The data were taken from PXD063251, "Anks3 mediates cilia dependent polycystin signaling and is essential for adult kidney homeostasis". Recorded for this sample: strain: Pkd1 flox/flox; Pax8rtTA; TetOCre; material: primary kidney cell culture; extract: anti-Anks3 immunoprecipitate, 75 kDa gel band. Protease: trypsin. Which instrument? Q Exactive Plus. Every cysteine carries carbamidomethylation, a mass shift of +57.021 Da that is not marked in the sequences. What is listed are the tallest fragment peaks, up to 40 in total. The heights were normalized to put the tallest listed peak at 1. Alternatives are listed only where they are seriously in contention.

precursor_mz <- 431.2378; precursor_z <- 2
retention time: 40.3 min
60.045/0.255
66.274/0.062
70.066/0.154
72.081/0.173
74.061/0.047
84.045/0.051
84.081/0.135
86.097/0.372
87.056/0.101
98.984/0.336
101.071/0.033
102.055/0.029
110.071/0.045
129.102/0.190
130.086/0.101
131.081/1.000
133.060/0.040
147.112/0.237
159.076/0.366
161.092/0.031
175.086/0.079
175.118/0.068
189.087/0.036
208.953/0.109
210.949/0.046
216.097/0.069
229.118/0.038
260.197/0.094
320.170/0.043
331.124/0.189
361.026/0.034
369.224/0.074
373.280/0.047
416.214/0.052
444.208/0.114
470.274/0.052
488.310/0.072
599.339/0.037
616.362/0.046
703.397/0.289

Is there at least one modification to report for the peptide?
No, none to report.

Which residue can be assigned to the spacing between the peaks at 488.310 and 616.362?
The interval measures 128.052 and matches glutamine (Q), residue mass 128.059.

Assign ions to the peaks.
147.112: y1 | 260.197: y2 | 373.280: y3 | 488.310: y4 | 616.362: y5 | 703.397: y6 | 159.076: b2 | 129.102: y1-H2O | 130.086: y1-NH3 | 599.339: y5-NH3 | 60.045: a1 | 131.081: a2 | 216.097: SQ internal | 229.118: DL internal | 331.124: SQD internal | 444.208: SQDL internal | 84.045: imm Q-NH3 | 84.081: imm K-NH3 | 86.097: imm L/I | 101.071: imm Q

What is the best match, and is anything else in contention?
SASQDLIK (very strong)

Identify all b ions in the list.
b2.